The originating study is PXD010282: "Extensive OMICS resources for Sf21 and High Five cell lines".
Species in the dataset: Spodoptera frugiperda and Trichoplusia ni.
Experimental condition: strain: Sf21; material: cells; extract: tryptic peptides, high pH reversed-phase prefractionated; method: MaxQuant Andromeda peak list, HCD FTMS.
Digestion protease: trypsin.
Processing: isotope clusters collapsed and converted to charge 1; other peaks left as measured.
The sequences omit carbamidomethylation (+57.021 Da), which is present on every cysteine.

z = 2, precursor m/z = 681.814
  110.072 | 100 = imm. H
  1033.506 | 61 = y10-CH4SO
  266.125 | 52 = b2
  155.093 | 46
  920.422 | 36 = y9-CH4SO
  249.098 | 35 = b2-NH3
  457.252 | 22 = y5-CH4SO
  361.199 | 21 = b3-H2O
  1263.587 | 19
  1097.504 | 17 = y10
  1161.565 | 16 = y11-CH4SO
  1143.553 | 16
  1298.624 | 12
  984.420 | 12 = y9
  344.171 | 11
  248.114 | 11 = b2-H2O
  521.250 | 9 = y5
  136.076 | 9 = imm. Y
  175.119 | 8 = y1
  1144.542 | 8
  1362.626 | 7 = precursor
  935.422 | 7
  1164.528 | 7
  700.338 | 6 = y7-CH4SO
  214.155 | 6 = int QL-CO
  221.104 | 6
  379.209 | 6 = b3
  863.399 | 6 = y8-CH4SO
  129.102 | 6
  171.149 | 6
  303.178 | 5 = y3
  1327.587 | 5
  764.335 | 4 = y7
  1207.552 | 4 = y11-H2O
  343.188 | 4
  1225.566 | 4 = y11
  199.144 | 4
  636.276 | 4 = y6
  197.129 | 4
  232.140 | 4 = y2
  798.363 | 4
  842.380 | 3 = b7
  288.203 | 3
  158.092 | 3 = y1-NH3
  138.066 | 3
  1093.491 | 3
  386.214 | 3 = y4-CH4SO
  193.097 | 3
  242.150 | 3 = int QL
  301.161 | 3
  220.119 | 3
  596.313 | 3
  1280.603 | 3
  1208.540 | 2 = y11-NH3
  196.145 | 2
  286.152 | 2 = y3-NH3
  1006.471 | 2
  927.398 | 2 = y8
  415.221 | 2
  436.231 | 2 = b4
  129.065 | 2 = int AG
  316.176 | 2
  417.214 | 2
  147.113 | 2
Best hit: HQLGYQDAM(ox)AGR
How sure: 99%
Formula: C56H87N19O19S | Bonds covered: 10 of 11 | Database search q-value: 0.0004 | Neutral mass: 1361.613 Da | Residues the ladder does not order: A8-M9